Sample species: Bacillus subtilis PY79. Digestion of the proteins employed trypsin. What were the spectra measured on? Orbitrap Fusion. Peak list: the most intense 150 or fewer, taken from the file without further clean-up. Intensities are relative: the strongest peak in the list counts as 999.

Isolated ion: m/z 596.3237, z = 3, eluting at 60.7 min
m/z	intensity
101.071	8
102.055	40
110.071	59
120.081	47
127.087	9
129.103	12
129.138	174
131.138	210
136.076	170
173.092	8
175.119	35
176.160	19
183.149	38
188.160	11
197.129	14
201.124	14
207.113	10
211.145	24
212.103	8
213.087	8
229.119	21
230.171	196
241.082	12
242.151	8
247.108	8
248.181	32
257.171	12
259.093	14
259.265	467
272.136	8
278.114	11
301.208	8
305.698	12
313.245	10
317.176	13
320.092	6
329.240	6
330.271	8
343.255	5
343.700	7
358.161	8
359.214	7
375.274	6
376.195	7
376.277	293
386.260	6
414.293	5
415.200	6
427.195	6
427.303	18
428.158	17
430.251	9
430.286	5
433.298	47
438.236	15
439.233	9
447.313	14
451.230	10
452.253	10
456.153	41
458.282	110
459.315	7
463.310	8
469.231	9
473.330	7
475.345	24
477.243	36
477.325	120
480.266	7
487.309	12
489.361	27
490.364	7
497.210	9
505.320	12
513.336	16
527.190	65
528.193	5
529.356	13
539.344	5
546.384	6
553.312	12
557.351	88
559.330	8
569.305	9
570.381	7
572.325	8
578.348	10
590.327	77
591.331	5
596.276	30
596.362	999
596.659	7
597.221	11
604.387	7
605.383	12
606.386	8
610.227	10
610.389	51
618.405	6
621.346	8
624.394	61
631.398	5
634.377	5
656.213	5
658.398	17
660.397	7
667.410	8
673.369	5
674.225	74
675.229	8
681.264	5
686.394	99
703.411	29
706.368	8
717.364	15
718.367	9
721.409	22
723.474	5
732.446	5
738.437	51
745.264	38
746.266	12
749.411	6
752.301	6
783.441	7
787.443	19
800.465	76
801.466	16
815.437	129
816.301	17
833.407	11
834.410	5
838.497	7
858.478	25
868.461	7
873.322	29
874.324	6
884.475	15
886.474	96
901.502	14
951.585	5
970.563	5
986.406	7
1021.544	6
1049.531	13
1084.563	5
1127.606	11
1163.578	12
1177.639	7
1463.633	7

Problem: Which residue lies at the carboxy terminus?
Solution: Lysine (K)

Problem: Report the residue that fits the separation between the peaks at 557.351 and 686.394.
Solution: The gap equals 129.043 and corresponds to glutamate (E), which has a residue mass of 129.043.

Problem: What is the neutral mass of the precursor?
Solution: Mass (neutral) 1785.949 Da, computed as (m/z − 1.00728) × 3.

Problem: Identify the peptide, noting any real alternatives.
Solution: [TMT6plex]-K[Succinyl]VEEAYNFTK[TMT6plex] [fairly confident, 90%]

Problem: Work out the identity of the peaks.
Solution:
y1: 376.28
reporter: 131.14
cleaved tag: 230.17
reporter: 129.14
imm. Y: 136.08
b4: 815.44
y2: 477.33
b1: 458.28
b3: 686.39
b5: 886.47
b2: 557.35
precursor-H2O+++: 590.33
y3: 624.39
y4: 738.44
imm. F: 120.08
imm. E: 102.06
a5: 858.48
y4-NH3: 721.41
VE internal: 229.12
a4: 787.44
a3: 658.40
y5-NH3: 884.48
EE internal: 259.09
VE-CO internal: 201.12
y5: 901.50
a2: 529.36
b6: 1049.53
EE-H2O internal: 241.08
b7: 1163.58
YN internal: 278.11
y3-H2O: 606.39
VEE internal: 358.16
b3++: 343.70
y2-H2O: 459.32
b5-H2O: 868.46
a6: 1021.54
y7-NH3: 1084.56
a1: 430.29
b2-H2O: 539.34

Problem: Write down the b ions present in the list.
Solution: b1, b2, b3, b4, b5, b6 and b7.

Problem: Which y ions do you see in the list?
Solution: y1, y2, y3, y4 and y5.

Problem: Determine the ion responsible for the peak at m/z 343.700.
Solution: The identity of the m/z 343.700 peak is b3++: the first 3 residues (KVE), charge 2+.

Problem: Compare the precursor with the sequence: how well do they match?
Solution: A theoretical m/z of 596.3258 puts the error at -3.5 ppm.